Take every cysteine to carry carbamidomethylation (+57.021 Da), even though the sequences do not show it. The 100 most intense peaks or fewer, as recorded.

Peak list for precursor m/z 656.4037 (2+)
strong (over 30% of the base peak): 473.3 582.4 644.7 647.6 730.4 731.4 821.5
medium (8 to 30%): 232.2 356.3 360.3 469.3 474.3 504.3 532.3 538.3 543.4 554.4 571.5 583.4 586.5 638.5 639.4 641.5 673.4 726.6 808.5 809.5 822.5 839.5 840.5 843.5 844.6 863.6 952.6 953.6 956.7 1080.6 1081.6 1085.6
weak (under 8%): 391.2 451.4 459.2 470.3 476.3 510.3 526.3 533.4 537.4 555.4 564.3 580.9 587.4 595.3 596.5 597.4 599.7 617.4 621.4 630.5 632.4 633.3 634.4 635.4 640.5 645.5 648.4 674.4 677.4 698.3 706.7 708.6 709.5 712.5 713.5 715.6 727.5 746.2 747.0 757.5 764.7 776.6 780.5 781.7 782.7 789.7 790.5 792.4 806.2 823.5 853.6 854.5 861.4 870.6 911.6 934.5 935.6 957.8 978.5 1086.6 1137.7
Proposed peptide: IIELLGSIIQGR [99%]
Modifications: none | Elemental formula: C59H106N16O17 | Precursor mass error: +0.5 ppm | Explained intensity: 64% | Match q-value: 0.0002 | Protein's organism: Magallana gigas
Peaks accounted for: 232.2 is y2; 356.3 is b3; 360.3 is y3; 451.4 is b4-H2O; 469.3 is b4; 470.3 is b4 iso1; 473.3 is y4; 474.3 is y4 iso1; 543.4 is y10²⁺; 554.4 is a5; 582.4 is b5; 583.4 is b5 iso1; 586.5 is y5; 587.4 is y5 iso1; 621.4 is b6-H2O; 639.4 is b6; 640.5 is b6 iso1; 647.6 is prec-H2O²⁺; 673.4 is y6; 674.4 is y6 iso1; 712.5 is y7-H2O; 713.5 is y7-NH3; 726.6 is b7; 727.5 is b7 iso1; 730.4 is y7; 731.4 is y7 iso1; 821.5 is b8-H2O; 822.5 is b8-H2O iso1; 839.5 is b8; 843.5 is y8; 844.6 is y8 iso1; 934.5 is b9-H2O; 935.6 is b9-H2O iso1; 952.6 is b9; 953.6 is b9 iso1; 956.7 is y9; 957.8 is y9 iso1; 1080.6 is b10; 1081.6 is b10 iso1; 1085.6 is y10; 1086.6 is y10 iso1; 1137.7 is b11

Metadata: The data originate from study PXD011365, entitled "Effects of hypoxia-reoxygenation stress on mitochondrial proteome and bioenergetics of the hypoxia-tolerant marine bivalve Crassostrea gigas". Source organism: Magallana gigas. Experimental condition: material: gill mitochondria; extract: phosphoprotein-enriched mitochondrial proteins. The proteins underwent trypsin digestion. Fragment masses are of low resolution, good to about 0.5 m/z.